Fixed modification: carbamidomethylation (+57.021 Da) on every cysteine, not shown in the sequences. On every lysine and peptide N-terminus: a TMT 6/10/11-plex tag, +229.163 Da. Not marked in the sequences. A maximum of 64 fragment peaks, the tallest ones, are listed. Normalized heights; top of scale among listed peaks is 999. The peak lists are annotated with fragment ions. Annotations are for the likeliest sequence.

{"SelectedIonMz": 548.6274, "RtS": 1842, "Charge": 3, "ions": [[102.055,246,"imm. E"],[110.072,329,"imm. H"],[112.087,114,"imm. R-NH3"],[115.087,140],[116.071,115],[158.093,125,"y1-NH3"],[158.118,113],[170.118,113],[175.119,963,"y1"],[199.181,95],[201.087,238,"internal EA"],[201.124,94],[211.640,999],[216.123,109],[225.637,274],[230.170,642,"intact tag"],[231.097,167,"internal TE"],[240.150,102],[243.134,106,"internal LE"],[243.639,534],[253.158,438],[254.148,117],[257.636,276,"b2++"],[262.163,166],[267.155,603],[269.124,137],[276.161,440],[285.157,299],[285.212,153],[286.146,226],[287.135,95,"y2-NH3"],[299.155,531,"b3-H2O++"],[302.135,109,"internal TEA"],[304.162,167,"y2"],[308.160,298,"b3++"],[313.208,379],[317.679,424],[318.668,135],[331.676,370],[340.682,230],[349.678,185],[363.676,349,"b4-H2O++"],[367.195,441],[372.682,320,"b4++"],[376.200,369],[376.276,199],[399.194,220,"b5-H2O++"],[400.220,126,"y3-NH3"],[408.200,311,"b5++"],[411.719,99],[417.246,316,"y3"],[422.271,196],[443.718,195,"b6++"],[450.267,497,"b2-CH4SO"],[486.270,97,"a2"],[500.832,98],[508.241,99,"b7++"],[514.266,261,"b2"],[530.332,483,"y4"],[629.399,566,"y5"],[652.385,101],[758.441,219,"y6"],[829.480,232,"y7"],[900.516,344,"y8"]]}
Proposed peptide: M[Oxidation]HTEAAEVLLER 0.95
Calculated mass: 1642.8551 Da; Mass error: +3.2 ppm; Bond coverage: 10 of 11; Protein: 3-hydroxyisobutyryl-CoA hydrolase, mitochondrial (Hibch, Q8QZS1); Location: 30-41; Precursor neutral mass: 1642.860 Da

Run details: Sample species: Mus musculus. Recorded for this sample: strain: C57BL/6 background; material: tibialis anterior muscle; health: mixed: healthy and Duchenne muscular dystrophy models; time: 80 weeks of age; multiplexed genotypes: wild type, mdx, mdx52 (3 mice each); fraction: IEF fraction 70. The protein sample was treated with trypsin for digestion. Acquisition: HCD on Q Exactive.